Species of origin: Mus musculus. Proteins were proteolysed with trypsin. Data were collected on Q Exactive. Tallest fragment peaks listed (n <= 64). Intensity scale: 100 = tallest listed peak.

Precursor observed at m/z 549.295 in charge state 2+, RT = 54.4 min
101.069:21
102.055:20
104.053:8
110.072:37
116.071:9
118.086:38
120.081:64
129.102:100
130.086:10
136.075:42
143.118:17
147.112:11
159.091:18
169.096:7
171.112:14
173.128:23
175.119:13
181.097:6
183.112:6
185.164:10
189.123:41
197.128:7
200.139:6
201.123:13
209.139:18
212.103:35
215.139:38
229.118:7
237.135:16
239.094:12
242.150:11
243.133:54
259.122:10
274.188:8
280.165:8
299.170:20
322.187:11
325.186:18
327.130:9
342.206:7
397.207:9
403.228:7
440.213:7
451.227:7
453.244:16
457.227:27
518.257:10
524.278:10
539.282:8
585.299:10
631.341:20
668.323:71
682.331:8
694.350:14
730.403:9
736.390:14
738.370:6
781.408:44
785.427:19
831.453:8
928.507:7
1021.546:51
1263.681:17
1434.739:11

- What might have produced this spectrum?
  #1 LEVDPNIQAV: 99%

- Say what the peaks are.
  m/z 118.09: y1
m/z 189.12: y2
m/z 243.13: b2
m/z 457.23: b4
m/z 668.32: b6
m/z 781.41: b7
m/z 171.11: y2-H2O
m/z 299.17: y3-H2O
m/z 738.37: y7-H2O
m/z 215.14: a2
m/z 325.19: PNI internal
m/z 327.13: DPN internal
m/z 440.21: DPNI internal
m/z 453.24: PNIQ internal
m/z 524.28: PNIQA internal
m/z 102.06: imm(E)

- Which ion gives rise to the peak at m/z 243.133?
  The peak at m/z 243.133 belongs to b2, i.e. the first 2 residues (LE), charge 1+.

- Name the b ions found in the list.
  b2, b4, b6 and b7.